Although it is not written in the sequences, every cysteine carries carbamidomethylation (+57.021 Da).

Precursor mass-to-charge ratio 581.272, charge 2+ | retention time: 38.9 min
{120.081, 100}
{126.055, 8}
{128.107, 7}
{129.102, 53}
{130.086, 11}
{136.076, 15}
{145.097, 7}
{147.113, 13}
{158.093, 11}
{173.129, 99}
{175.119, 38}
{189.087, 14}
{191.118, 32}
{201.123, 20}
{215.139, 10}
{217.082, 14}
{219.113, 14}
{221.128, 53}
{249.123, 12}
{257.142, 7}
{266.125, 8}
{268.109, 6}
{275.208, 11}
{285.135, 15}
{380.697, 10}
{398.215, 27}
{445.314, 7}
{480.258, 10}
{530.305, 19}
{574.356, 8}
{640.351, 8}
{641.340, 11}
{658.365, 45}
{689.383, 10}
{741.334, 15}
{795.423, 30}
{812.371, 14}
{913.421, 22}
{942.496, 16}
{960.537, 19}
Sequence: TFTACTAAYR
Confidence in the match: 99%
Backbone bonds with an ion: 5 of 9
Precursor neutral mass: 1160.529 Da
Residues the ladder does not order: T1-F2, C5-T6, A7-Y9
Peaks accounted for: immonium F 120.081, immonium Y 136.076, y1-17 158.093, y1 175.119, a2 221.128, b2 249.123, y4 480.258, y6 741.334, y7 812.371, y8 913.421
Probable second peptide in the scan: SIGTIDEGLKK (2+), giving y1 147.113, b2 201.123, y2 275.208, y4 445.314, y5 574.356, y6 689.383, y9 960.537

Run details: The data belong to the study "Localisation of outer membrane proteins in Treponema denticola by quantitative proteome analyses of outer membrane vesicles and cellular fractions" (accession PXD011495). Species of origin: Treponema denticola ATCC 35405. The protease used was trypsin. Acquired on Q Exactive with HCD.